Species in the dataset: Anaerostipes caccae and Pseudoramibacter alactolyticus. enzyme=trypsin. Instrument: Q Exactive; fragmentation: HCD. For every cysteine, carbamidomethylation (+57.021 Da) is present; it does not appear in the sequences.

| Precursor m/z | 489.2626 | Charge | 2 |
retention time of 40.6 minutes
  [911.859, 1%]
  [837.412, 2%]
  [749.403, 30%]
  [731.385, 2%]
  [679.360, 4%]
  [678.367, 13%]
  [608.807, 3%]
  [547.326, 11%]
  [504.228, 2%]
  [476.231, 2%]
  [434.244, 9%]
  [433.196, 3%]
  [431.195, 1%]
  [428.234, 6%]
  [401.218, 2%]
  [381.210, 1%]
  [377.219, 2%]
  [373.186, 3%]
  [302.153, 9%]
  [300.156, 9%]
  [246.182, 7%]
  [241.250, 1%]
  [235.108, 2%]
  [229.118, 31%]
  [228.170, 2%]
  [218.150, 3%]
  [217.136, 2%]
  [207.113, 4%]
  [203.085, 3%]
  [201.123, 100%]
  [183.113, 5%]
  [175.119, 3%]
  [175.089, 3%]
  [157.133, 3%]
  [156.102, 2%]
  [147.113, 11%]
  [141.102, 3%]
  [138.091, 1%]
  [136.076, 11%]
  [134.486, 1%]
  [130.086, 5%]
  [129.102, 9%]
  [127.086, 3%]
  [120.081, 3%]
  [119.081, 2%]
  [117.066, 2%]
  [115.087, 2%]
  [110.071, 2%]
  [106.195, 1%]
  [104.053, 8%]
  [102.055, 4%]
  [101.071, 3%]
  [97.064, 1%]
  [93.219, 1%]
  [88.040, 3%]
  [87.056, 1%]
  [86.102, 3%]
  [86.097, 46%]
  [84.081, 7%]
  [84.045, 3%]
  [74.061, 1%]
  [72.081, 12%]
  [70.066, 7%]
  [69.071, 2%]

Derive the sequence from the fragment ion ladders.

Precursor neutral mass is 976.511 Da (m/z 489.2626, charge state 2+).

Start at 19.018 (water plus a proton) and follow the y series from the C-terminus:
y1 147.113: +128.095 = K
y2 246.182: +99.069 = V
y3 377.219: +131.037 = M
y4 434.244: +57.025 = G
y5 547.326: +113.082 = L/I
y6 678.367: +131.041 = M
y7 749.403: +71.036 = A
Taking the last y ion from MH+ leaves 228.11 = possibly D + L/I, or E + V

b ladder as read from the N-terminus, with a proton (1.007) as the base:
b2 229.118: +228.111 = possibly D + L/I, or E + V, or M + P
b3 300.156: +71.038 = A
b4 431.195: +131.039 = M

Combined: <228.111>AMLGMVK. These steps give only the mass of each gap. L stands for leucine or isoleucine, which have the same mass.

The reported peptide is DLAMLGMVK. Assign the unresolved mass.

228.111 Da is DL, whose residues add up to 228.111.
Whole peptide: calculated 976.509 Da, measured 976.511.

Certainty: almost certain
Assignments:
| m/z | ion |
|---|---|
| 72.081 | Imm-V |
| 84.081 | Imm-K-NH3 |
| 86.097 | Imm-L/I |
| 88.040 | a1 |
| 104.053 | Imm-M |
| 129.102 | y1-H2O |
| 130.086 | y1-NH3 |
| 147.113 | y1 |
| 175.089 | internal AM-CO |
| 201.123 | a2 |
| 203.085 | internal AM |
| 228.170 | y2-H2O |
| 229.118 | b2 |
| 246.182 | y2 |
| 300.156 | b3 |
| 302.153 | internal MLG |
| 377.219 | y3 |
| 401.218 | internal LGMV |
| 431.195 | b4 |
| 433.196 | internal MLGM |
| 434.244 | y4 |
| 547.326 | y5 |
| 678.367 | y6 |
| 749.403 | y7 |